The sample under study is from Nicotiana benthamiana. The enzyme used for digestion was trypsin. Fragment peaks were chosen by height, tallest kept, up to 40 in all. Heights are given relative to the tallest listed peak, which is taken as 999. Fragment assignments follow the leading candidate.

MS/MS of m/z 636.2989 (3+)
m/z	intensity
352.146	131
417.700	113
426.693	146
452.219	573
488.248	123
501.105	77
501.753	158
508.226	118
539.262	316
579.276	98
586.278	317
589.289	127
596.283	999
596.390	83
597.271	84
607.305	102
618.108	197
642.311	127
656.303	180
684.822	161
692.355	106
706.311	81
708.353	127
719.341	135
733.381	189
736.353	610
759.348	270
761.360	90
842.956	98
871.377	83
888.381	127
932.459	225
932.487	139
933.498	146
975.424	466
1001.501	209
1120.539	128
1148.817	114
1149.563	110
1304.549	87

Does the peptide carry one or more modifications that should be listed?
No, nothing to report.

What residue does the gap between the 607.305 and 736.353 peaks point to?
Gap: 129.048 | Match: glutamate (E) | Residue mass: 129.043

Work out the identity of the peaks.
452.219 [y4], 539.262 [y5], 586.278 [y11++], 589.289 [b5-H2O], 596.283 [y6], 607.305 [b5], 656.303 [b11++], 684.822 [b12++], 719.341 [b13-H2O++], 736.353 [b6], 759.348 [y7], 888.381 [y8], 932.459 [b8], 975.424 [y9], 1001.501 [b9-H2O]

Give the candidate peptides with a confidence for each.
KSEYVEPVSEYGSGYGR
Estimated confidence: confident, 99%